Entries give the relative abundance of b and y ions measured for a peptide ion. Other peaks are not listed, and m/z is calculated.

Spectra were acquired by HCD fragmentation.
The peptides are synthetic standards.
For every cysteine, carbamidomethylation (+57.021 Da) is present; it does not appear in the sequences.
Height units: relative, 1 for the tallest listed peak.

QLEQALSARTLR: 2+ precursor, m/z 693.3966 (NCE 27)
```text
1211.67|0.44 "b11"
1144.64|0.09 "y10"
1015.60|0.11 "y9"
887.54|0.10 "y8"
816.51|0.09 "y7"
703.42|0.09 "y6"
683.37|0.08 "b6"
629.37|0.34 "y11²⁺"
606.34|0.07 "b11²⁺"
572.83|0.16 "y10²⁺"
570.29|0.07 "b5"
508.30|1.00 "y9²⁺"
389.25|0.09 "y3"
371.19|0.16 "b3"
242.15|0.15 "b2"
175.12|0.79 "y1"
```

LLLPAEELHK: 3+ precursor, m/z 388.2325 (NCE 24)
```text
823.43|0.14 "y7"
726.38|0.07 "y6"
655.34|0.03 "y5"
526.30|0.03 "y4"
525.30|0.06 "y9²⁺"
508.35|0.01 "b5"
468.76|0.62 "y8²⁺"
437.31|0.01 "b4"
412.22|1.00 "y7²⁺"
397.26|0.02 "y3"
363.69|0.01 "y6²⁺"
340.26|0.02 "b3"
284.17|0.02 "y2"
263.65|0.01 "y4²⁺"
227.18|0.23 "b2"
147.11|0.03 "y1"
```

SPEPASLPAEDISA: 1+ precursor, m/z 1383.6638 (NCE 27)
```text
1207.58|0.14 "b12"
1094.50|0.15 "b11"
1070.54|0.31 "y11"
979.47|0.11 "b10"
815.41|0.08 "y8"
702.33|1.00 "y7"
682.34|0.42 "b7"
569.26|0.06 "b6"
482.22|0.07 "b5"
```